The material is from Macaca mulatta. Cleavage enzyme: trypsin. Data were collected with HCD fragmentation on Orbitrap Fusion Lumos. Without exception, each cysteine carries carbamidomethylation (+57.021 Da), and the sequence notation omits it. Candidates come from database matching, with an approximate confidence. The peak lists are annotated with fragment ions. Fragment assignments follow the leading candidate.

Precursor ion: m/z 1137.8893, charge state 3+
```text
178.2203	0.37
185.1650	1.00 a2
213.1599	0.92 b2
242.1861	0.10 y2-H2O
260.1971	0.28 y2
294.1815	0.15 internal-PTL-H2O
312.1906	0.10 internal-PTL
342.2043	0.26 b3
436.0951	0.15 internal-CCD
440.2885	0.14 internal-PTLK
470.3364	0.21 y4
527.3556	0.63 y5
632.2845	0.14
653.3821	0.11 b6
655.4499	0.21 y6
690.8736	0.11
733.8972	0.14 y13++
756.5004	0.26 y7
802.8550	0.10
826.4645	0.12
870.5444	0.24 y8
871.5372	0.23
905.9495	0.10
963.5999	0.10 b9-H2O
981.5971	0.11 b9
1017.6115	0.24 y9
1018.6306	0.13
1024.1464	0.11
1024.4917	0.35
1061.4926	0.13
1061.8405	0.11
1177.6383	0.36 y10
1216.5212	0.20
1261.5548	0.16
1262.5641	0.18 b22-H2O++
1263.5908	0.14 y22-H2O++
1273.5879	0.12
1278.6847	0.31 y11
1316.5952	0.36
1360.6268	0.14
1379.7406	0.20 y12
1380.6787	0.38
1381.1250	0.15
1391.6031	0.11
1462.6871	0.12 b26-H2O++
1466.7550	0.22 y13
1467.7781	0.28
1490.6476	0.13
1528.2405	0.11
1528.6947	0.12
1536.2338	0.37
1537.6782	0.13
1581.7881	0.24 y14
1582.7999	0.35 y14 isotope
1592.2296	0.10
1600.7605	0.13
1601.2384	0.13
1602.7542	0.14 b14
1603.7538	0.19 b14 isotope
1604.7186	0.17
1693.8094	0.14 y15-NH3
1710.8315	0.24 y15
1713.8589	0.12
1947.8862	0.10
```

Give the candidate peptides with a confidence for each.
VLEPTLKSLGECCDVEDSTTCFNTKGPLLK
Probability correct: 99%

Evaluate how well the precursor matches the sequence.
Theory gives m/z 1137.8875; the error is then +1.5 ppm.

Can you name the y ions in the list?
y2, y4, y5, y6, y7, y8, y9, y10, y11, y12, y13, y14 and y15.

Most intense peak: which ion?
The identity of the m/z 185.1650 peak is a2: the first 2 residues (VL), charge 1+, minus CO.